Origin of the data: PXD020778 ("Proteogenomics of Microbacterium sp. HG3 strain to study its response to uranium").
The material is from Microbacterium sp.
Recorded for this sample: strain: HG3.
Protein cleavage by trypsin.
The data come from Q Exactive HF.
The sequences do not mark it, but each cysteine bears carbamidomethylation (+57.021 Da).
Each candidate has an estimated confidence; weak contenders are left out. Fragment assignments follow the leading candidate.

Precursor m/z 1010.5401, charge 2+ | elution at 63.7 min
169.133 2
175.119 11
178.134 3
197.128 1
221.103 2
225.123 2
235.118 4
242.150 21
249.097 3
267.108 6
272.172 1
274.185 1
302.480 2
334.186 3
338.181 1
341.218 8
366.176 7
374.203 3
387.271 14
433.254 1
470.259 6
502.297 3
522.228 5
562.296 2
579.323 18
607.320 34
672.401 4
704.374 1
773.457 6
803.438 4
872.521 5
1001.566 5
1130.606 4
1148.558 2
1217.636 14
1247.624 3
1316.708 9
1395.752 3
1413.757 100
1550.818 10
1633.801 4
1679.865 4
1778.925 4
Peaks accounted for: 175.119 -> y1+ +R; 274.185 -> y2+ +V; 387.271 -> y3+ +L; 502.297 -> y4+ +D; 672.401 -> y6+ +GI; 773.457 -> y7+ +T; 872.521 -> y8+ +V; 1001.566 -> y9+ +E; 1130.606 -> y10+ +E; 1217.636 -> y11+ +S; 1316.708 -> y12+ +V; 1413.757 -> y13+ +P; 1550.818 -> y14+ +H; 1679.865 -> y15+ +E; 1778.925 -> y16+ +V; 242.150 -> b2+ +LQ; 341.218 -> b3+ +V; 470.259 -> b4+ +E; 607.320 -> b5+ +H; 704.374 -> b6+ +P; 803.438 -> b7+ +V; 1148.558 -> b10+ +SEE; 1247.624 -> b11+ +V; 1633.801 -> b15+; 1395.752 -> y13-H2O+; 225.123 -> b2-NH3+; 579.323 -> a5+; 169.133 -> internal PV-CO; 197.128 -> internal PV; 235.118 -> internal HP; 249.097 -> internal EH-H2O; 267.108 -> internal EH; 334.186 -> internal HPV; 366.176 -> internal VEH
Sequence: LQVEHPVSEEVTGIDLVR (leaning, 75%); LQVEHPVSEEVTGLDLVR (doubtful, 25%)
These differ only by I and L, which have the same mass.